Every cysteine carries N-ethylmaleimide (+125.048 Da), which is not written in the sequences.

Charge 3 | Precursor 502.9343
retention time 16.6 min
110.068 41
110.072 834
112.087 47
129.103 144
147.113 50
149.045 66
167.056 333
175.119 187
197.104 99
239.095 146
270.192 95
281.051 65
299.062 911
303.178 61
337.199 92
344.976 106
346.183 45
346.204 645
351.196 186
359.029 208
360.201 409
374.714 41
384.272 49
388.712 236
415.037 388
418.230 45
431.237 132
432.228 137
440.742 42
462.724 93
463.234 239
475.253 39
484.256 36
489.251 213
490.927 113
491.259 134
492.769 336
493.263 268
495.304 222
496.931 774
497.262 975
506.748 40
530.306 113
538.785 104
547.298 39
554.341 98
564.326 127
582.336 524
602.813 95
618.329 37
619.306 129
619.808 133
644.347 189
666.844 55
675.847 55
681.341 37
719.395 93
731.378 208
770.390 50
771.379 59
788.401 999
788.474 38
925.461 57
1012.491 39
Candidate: RLPQSHGSNVQQR [99%]
Formula: C61H103N25O20
Theoretical neutral mass: 1505.7811 Da
Error: -0.0 ppm
Cleavages seen: 11 of 12
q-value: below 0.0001
Residues the ladder does not order: P3-Q4
Peak identities:
y_7: 788.40
prec-NH3³⁺: 497.26
H immonium: 110.07
prec-H2O³⁺: 496.93
b_5: 582.34
b_6²⁺: 360.20
y_8²⁺: 463.23
b_7²⁺: 388.71
b_4: 495.30
b_9²⁺: 489.25
y_6: 731.38
y_5: 644.35
y_1: 175.12
b_6-H2O²⁺: 351.20
b_8²⁺: 432.23
y_11²⁺ M+1: 619.81
y_3: 431.24
y_11²⁺: 619.31
b_5-H2O: 564.33
y_4: 530.31
b_10²⁺: 538.79
a_5: 554.34
b_11²⁺: 602.81
b_2: 270.19
b_6: 719.40
y_2: 303.18
y_7-NH3: 771.38
y_8: 925.46
b_12²⁺: 666.84
y_12²⁺: 675.85
y_7-H2O: 770.39
R-NH3 immonium: 112.09
y_9²⁺: 506.75
y_9: 1012.49

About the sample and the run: Species sampled: Drosophila melanogaster. Experimental condition: strain: S2R+; material: cells; genotype: control knockdown (lacZ dsRNA). Enzymatic digestion was performed using trypsin. Which instrument and fragmentation? Q Exactive Plus and HCD.